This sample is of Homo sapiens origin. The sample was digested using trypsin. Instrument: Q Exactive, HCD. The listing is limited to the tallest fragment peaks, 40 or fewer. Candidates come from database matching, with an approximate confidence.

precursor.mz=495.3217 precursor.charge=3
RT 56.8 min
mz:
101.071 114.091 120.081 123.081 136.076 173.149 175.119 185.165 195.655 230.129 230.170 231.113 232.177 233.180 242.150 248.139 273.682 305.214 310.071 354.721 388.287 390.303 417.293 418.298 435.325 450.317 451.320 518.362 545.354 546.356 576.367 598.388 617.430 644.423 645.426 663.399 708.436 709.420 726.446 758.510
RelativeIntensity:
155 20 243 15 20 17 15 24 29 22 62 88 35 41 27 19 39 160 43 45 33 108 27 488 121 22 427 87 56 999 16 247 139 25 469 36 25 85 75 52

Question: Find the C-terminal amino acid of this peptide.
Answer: Lysine (K)

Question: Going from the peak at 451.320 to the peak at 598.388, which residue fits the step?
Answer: gap=147.068; residue=phenylalanine (F); residue mass=147.068

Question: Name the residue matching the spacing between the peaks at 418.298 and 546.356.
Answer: The step is 128.058; glutamine (Q) has residue mass 128.059 and matches it.

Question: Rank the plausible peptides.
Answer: [+304.2071]-LQVIQFK[+304.2071], almost certain, 99%

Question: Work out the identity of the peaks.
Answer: imm Q 101.071 | imm F 120.081 | int. IQ 242.150 | cleaved tag 305.214 | a1 390.303 | b1 418.298 | y1 451.320 | a2 518.362 | b2 546.356 | y2 598.388 | a3 617.430 | b3 645.426 | y3-18 708.436 | y3-17 709.420 | y3 726.446 | b4 758.510

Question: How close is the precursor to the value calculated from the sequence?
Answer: The m/z calculates to 495.3213, so the error is +0.9 ppm.

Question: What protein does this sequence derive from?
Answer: Short-chain specific acyl-CoA dehydrogenase, mitochondrial (ACADS, P16219), residues 307 to 313.